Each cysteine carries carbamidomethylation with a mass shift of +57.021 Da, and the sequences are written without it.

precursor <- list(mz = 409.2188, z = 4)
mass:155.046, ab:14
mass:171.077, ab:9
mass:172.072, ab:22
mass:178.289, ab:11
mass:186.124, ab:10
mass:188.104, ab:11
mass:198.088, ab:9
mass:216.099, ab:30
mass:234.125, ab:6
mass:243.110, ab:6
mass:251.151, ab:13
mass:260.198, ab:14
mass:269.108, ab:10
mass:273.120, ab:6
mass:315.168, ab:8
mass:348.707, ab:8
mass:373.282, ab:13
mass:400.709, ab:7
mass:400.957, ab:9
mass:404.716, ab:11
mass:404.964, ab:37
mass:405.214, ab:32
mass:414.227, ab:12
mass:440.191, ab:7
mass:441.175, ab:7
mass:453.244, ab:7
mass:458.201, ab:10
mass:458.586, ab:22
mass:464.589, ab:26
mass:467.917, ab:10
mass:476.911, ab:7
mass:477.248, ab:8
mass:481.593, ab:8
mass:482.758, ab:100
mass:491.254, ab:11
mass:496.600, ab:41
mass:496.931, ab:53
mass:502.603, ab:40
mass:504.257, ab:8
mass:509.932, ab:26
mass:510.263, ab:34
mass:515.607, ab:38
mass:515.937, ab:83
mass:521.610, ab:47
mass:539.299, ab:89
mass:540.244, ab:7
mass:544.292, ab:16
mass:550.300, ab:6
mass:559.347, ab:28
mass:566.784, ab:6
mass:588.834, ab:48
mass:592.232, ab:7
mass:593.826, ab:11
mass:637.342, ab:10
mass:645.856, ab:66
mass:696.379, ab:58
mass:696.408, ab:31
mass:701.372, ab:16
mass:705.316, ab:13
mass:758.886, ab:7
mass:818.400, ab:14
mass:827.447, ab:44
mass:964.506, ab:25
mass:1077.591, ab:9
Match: AGNTNVIHMHGELLK
P(correct): 99%
Close rivals: nothing close
Mods: none
Molecular formula: C70H116N22O21S
Cleavages seen: 12 of 14
Species: Escherichia coli
Precursor neutral mass: 1632.846 Da
Stretches of unproven order: G11-E12, L14-K15
Peak assignments: [(172.072, "GN internal"), (188.104, "NT-CO internal"), (198.088, "NT-H2O internal"), (216.099, "NT internal"), (243.110, "b3"), (251.151, "IH internal"), (260.198, "y2"), (269.108, "HM internal"), (273.120, "GNT internal"), (315.168, "TNV internal"), (348.707, "y6++"), (373.282, "y3"), (404.716, "precursor-H2O++++"), (404.964, "precursor-NH3++++"), (405.214, "precursor-NH3++++ 13C"), (414.227, "y7++"), (440.191, "b5-H2O"), (441.175, "b5-NH3"), (458.201, "b5"), (464.589, "y12+++"), (482.758, "y8++"), (502.603, "y13+++"), (521.610, "y14+++"), (539.299, "y9++"), (540.244, "b6-NH3"), (559.347, "y5"), (588.834, "y10++"), (637.342, "y11-NH3++"), (645.856, "y11++"), (696.379, "y12++"), (696.408, "y6"), (827.447, "y7"), (964.506, "y8"), (1077.591, "y9")]

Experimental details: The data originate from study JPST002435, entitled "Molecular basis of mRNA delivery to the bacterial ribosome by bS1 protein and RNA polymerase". This sample is of Escherichia coli origin. The sample: fraction: peptide SEC fraction 10. Protein cleavage by trypsin. The mass spectrometer used was Orbitrap Fusion Lumos, with HCD as the fragmentation method.